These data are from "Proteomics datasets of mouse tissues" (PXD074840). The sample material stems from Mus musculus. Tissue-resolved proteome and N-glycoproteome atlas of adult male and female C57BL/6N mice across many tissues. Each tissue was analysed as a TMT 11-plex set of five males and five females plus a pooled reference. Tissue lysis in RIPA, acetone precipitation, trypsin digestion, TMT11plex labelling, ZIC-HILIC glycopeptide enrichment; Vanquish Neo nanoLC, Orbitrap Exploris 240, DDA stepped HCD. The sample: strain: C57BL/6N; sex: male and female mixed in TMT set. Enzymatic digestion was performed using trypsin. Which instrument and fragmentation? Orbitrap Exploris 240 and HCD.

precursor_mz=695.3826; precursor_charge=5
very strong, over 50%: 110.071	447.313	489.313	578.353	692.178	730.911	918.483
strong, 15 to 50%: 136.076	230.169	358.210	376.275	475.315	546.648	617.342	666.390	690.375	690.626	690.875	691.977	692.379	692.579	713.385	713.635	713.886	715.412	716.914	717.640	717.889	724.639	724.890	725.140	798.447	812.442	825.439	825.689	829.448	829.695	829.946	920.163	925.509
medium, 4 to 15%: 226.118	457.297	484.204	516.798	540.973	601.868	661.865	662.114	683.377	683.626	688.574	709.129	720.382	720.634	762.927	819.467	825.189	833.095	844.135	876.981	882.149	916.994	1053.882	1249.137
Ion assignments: y1 +K[TMT6plex] 376.275; y2 +A 447.313; y3 +M 578.353; y4 +H 715.412; y4++ 358.210; y5 +N 829.448; y9++ 762.927; y10++ +L 819.467; y10+++ 546.648; y11++ +D 876.981; y12++ +P 925.509; y12+++ 617.342; b2 +[TMT6plex]-LN 457.297; b4++ +YK[TMT6plex] 489.313; b6++ +PQ 601.868; b7++ +E 666.390; b8++ +E 730.911; b9++ +Y 812.442; b11++ +PD 918.483; b14+++ +LSK[TMT6plex] 798.447; b15+++ +H 844.135; b16+++ +N 882.149; b17+++ +N 920.163; y12-NH3++ 916.994; parent-NH3^5 691.977; internal PQ 226.118; internal PQEE 484.204; imm(H) 110.071; imm(Y) 136.076; whole tag 230.169; parent-NH3^5 isotope 692.178; parent-NH3^5 2nd isotope 692.379; parent-NH3^5 3rd isotope 692.579
Likeliest peptide: [TMT6plex]-LNYK[TMT6plex]PQEEYPDLSK[TMT6plex]HNNHMAK[TMT6plex], 99%
Modified residues: a TMT 6/10/11-plex tag on the N-terminus, a TMT 6/10/11-plex tag on K4, a TMT 6/10/11-plex tag on K14 and a TMT 6/10/11-plex tag on K21; Molecular formula: C144[13C]16H250N36[15N]4O43S; Calculated monoisotopic mass: 3471.8744 Da; Intensity explained: 67%; Bonds covered: 16 of 20; Protein match: Creatine kinase M-type (Ckm, P07310); Location: 12-32; Protein's organism: Mus musculus